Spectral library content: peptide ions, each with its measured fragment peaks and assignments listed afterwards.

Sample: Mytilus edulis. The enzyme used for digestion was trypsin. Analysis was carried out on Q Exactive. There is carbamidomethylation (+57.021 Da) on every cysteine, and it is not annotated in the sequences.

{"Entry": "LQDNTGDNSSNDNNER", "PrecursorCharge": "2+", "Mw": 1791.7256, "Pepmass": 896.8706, "ions": {"131.1177": 107,"170.5732": 84,"175.1185": [145, "y1"],"225.1230": [112, "b2-NH3"],"242.1489": [146, "b2"],"269.2310": 94,"324.6390": 88,"451.7281": 103,"503.2390": 132,"532.2441": [500, "y4"],"848.3454": [580, "y7"],"935.3777": [215, "y8"],"1049.4209": [571, "y9"],"1114.6326": 129,"1204.4337": [152, "y11-NH3"],"1221.4684": [999, "y11"],"1322.5026": [416, "y12"],"1436.5455": [240, "y13"],"1534.5664": [241, "y14-NH3"],"1551.5817": [504, "y14"]}}
Confidence: very high, 99%

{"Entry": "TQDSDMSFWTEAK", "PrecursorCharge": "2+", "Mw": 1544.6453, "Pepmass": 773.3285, "ions": {"110.0713": 206,"119.0813": 426,"120.0804": [239, "F immonium"],"129.1019": [420, "y1-H2O"],"130.0650": 205,"136.0753": 235,"147.1123": [190, "y1"],"157.0970": 254,"159.0912": [584, "W immonium"],"175.1183": 259,"183.1486": 143,"185.0915": 121,"195.0756": 184,"199.1800": 156,"200.1414": 154,"217.1335": 126,"218.1497": [160, "y2"],"230.1128": [359, "b2"],"255.1487": 214,"272.1754": 555,"403.2286": 217,"448.2383": [230, "y4"],"518.2556": 227,"531.7443": 199,"580.2717": 999,"634.3154": [306, "y5"],"690.2964": 183,"781.3827": [160, "y6"],"818.3621": 165,"868.4197": [237, "y7"],"965.4349": 240,"999.4585": [166, "y8"],"1062.4823": 748,"1078.5834": 137,"1135.5449": 139,"1159.5370": 408,"1201.5286": [171, "y10"],"1202.5057": 125,"1246.5631": 721,"1316.5411": [449, "y11"]}}
Confidence: very high, 99%

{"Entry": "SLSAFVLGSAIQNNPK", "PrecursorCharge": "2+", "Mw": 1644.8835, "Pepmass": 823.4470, "ions": {"120.0806": [330, "F immonium"],"129.1014": [205, "y1-H2O"],"136.0751": 353,"147.1120": [79, "y1"],"159.0907": 114,"173.1280": [276, "a2"],"201.1228": [291, "b2"],"219.1492": 69,"244.1648": [153, "y2"],"249.1584": 286,"270.1445": [299, "b3-H2O"],"277.1530": 183,"306.1426": [228, "SAF internal"],"323.1692": 152,"341.1809": [378, "b4-H2O"],"358.2070": [111, "y3"],"405.2102": [70, "SAFV internal"],"471.2211": 72,"472.2492": [169, "y4"],"488.2494": [191, "b5-H2O"],"506.2569": [76, "b5"],"583.2828": [170, "y5-NH3"],"587.3098": [141, "b6-H2O"],"600.3077": [225, "y5"],"660.3184": 129,"713.3939": [295, "y6"],"784.4251": [170, "y7"],"871.4637": [240, "y8"],"886.4143": 413,"911.4536": [150, "y9-NH3"],"928.4827": [999, "y9"],"930.5221": 73,"982.4733": 135,"999.4918": 107,"1041.5721": [907, "y10"],"1140.6415": [285, "y11"],"1166.5593": 131,"1242.5709": 208,"1287.6892": [164, "y12"],"1380.6461": 148}}
Confidence: very high, 99%